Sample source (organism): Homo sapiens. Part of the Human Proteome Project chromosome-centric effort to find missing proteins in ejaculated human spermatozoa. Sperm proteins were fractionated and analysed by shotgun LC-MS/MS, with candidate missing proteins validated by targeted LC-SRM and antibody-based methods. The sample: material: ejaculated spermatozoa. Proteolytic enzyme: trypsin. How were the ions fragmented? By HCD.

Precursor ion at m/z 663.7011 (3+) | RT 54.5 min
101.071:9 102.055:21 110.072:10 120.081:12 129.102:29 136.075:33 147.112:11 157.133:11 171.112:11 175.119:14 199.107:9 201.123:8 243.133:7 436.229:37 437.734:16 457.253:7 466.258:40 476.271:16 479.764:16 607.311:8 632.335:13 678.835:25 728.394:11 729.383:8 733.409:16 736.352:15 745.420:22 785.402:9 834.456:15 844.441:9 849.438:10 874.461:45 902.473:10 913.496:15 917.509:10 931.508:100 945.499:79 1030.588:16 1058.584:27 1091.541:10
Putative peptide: SRVTTSLEALPTGTVLTDK (very strong, 99%)
Modified residues: none; Source protein: Serine/threonine-protein kinase VRK3 (VRK3, Q8IV63); Location: 143-161; Taxon: Homo sapiens; Neutral mass: 1988.081 Da; Residues the ladder does not order: S1-S6, G13-V15, L16-D18
Peak labels: 102.055 E immonium, 129.102 y1-H2O, 147.112 y1, 171.112 int(PT-CO), 199.107 int(PT), 201.123 int(VT), 243.133 int(LE), 437.734 b8²⁺, 457.253 y9-H2O²⁺, 466.258 y9²⁺, 476.271 y4, 632.335 b6, 728.394 b7-NH3, 733.409 y7, 745.420 b7, 834.456 y8, 874.461 b8, 913.496 y9-H2O, 917.509 a9, 931.508 y9, 945.499 b9, 1030.588 a10, 1058.584 b10